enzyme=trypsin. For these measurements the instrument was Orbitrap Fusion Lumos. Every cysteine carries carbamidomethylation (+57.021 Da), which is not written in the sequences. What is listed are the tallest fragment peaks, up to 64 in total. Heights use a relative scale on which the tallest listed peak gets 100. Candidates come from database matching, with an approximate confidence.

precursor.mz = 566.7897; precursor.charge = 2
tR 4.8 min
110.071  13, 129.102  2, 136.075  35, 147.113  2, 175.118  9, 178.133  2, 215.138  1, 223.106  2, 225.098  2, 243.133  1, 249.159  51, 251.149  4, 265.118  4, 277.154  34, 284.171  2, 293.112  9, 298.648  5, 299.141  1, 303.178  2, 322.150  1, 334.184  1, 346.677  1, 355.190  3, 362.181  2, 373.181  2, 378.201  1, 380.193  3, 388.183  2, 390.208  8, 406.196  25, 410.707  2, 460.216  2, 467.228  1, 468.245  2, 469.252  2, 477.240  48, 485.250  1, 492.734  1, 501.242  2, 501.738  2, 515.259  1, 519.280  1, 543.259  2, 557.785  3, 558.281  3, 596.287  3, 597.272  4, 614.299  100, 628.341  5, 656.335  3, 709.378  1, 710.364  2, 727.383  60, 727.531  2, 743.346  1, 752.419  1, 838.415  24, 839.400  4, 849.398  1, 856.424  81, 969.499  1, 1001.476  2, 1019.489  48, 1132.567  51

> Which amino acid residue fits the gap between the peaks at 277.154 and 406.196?
They sit 129.042 apart, and that matches glutamate (E) (residue mass 129.043).

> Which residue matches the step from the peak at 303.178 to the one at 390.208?
Delta = 87.030; match: serine (S) (residue mass 87.032).

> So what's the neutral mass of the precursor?
Neutral mass = 2 × (m/z − 1.00728) = 1131.565 Da.

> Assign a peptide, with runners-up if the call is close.
LYELHSSQR
Probability: 99%

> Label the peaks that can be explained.
* 110.071 = immonium H
* 136.075 = immonium Y
* 175.118 = y1
* 215.138 = internal-EL-CO
* 225.098 = internal-HS
* 243.133 = internal-EL
* 249.159 = a2
* 251.149 = internal-LH
* 265.118 = internal-YE-CO
* 277.154 = b2
* 293.112 = internal-YE
* 298.648 = y5-H2O²⁺
* 299.141 = y5-NH3²⁺
* 303.178 = y2
* 355.190 = y6-H2O²⁺
* 362.181 = internal-ELH-H2O
* 373.181 = y3-NH3
* 378.201 = a3
* 380.193 = internal-ELH
* 388.183 = b3-H2O
* 390.208 = y3
* 406.196 = b3
* 460.216 = y4-NH3
* 477.240 = y4
* 501.242 = y8-H2O²⁺
* 501.738 = y8-NH3²⁺
* 519.280 = b4
* 543.259 = internal-YELH
* 557.785 = parent-H2O²⁺
* 558.281 = parent-NH3²⁺
* 596.287 = y5-H2O
* 597.272 = y5-NH3
* 614.299 = y5
* 628.341 = a5
* 656.335 = b5
* 709.378 = y6-H2O
* 727.383 = y6
* 838.415 = y7-H2O
* 839.400 = y7-NH3
* 856.424 = y7
* 1001.476 = y8-H2O
* 1019.489 = y8
* 1132.567 = parent